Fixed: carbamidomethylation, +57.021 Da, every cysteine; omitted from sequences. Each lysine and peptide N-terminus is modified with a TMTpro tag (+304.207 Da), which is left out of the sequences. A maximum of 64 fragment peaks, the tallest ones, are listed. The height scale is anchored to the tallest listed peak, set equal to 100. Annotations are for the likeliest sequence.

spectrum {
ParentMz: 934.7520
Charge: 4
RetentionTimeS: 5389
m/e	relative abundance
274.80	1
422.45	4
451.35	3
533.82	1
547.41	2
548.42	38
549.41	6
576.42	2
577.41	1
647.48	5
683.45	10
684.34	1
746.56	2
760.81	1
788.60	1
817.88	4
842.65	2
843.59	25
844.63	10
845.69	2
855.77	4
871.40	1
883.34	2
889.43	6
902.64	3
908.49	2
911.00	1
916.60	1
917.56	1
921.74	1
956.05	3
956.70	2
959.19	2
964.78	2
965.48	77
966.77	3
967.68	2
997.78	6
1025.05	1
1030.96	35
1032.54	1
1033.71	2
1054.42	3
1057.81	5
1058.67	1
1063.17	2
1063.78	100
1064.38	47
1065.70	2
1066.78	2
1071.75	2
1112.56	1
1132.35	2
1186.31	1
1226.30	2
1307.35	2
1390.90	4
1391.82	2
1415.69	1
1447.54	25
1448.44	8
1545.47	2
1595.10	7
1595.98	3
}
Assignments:
| m/z | ion |
|---|---|
| 451.35 | y1 +K |
| 548.42 | y2 +P |
| 647.48 | y3 +V |
| 843.59 | y5 +PV |
| 422.45 | y5++ |
| 1054.42 | y28+++ |
| 683.45 | b11++ |
| 1030.96 | b17++ |
| 817.88 | b21+++ |
| 855.77 | b22+++ +L |
| 889.43 | b23+++ +T |
| 1390.90 | b24++ +D |
| 1447.54 | b25++ +L |
| 965.48 | b25+++ |
| 997.78 | b26+++ +P |
| 1595.10 | b28++ +VV |
| 1063.78 | b28+++ |
| 549.41 | y2 iso1 |
| 844.63 | y5 iso1 |
Peptide call: RN(deam)GAAGPHSPDPLLDEQAFGDLTDLPVVPK - 0.85; alternatively R(cit)NGAAGPHSPDPLLDEQAFGDLTDLPVVPK - 0.10
Localization is not certain.
PTMs: deamidation on N2 | Precursor error: +0.6 ppm | Bonds covered: 12 of 29 | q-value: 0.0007 | Protein match: Cdc42 effector protein 4 (CDC42EP4, Q9H3Q1) | Species: Homo sapiens | Observed mass: 3734.979 Da

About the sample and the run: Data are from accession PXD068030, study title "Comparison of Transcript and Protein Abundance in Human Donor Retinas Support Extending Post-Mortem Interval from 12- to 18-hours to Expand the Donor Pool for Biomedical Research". Sample from Homo sapiens. Sample conditions: material: retina (macular punch inferior to fovea); mixed in multiplex: post-mortem interval 12 h and 18 h, 7 donors; fraction: high pH fraction 24% acetonitrile. enzyme=trypsin. Acquisition: CID on Orbitrap Eclipse. Low-resolution MS/MS; allow 0.5 m/z on fragment masses.